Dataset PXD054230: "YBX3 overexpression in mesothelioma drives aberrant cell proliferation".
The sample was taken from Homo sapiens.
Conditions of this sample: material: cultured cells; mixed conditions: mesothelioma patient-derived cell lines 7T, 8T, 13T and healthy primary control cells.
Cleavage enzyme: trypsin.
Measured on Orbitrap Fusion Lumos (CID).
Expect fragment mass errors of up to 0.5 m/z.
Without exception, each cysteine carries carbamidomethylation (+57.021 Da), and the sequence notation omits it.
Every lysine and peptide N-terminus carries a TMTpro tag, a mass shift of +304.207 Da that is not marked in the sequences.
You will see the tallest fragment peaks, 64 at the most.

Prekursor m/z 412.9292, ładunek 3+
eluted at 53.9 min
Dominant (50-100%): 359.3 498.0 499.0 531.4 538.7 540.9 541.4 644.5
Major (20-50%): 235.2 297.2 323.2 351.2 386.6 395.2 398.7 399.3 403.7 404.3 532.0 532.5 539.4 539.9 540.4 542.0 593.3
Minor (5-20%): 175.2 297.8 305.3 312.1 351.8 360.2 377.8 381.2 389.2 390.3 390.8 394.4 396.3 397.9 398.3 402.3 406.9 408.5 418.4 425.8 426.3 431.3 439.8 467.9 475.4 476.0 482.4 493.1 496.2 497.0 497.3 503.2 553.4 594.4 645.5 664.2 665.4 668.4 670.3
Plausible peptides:
1. LLLPHPSR: 0.99
Error: -1.4 ppm
Intensity explained: 27%
Backbone bonds with an ion: 6 of 7
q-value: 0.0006
Neutral mass: 1235.766 Da
Stretches of unproven order: P6-S7
Peak assignments:
y1: 175.2
y5 2+: 297.2
y3: 359.3
y3 isotope: 360.2
b1: 418.4
b5 2+: 439.8
y4: 496.2
b2: 531.4
b7 2+: 532.0
y5: 593.3
y5 isotope: 594.4
b3: 644.5
b3 isotope: 645.5